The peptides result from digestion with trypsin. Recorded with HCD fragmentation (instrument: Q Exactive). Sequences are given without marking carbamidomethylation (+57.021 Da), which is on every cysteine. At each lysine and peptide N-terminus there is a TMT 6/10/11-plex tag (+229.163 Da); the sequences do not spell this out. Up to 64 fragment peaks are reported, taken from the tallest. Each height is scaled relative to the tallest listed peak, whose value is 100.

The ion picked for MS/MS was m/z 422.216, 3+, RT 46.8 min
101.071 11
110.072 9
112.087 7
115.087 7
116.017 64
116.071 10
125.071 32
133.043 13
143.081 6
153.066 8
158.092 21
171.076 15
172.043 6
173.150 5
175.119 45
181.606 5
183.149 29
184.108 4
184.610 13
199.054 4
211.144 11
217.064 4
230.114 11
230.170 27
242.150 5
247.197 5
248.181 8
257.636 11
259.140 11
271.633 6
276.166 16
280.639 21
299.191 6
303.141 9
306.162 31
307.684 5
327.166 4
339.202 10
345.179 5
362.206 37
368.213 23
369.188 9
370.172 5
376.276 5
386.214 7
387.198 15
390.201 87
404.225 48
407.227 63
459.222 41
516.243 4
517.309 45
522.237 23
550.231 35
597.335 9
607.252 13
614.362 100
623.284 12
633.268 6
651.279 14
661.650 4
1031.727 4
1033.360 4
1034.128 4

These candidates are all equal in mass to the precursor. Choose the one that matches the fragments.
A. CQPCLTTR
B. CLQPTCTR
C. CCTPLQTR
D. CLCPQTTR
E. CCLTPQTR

Candidate C, CCTPLQTR. Matches among the b and y ions: 3 for A, 3 for B, 9 for C, 3 for D and 5 for E.

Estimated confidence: very strong
Ions assigned: y1+ 175.119, y2+ 276.166, y3+ 404.225, y4+ 517.309, y5+ 614.362, y5++ 307.684, b1+ 390.201, b2+ 550.231, b3+ 651.279, y1-NH3+ 158.092, y2-NH3+ 259.140, y3-H2O+ 386.214, y3-NH3+ 387.198, y5-NH3+ 597.335, b3-H2O+ 633.268, a1+ 362.206, a2+ 522.237, a3+ 623.284, internal PL-CO 183.149, internal PL 211.144, internal QT 230.114, internal LQ 242.150, internal PLQ 339.202, imm Q 101.071, imm R-NH3 112.087, imm C(cam) 133.043, intact tag 230.170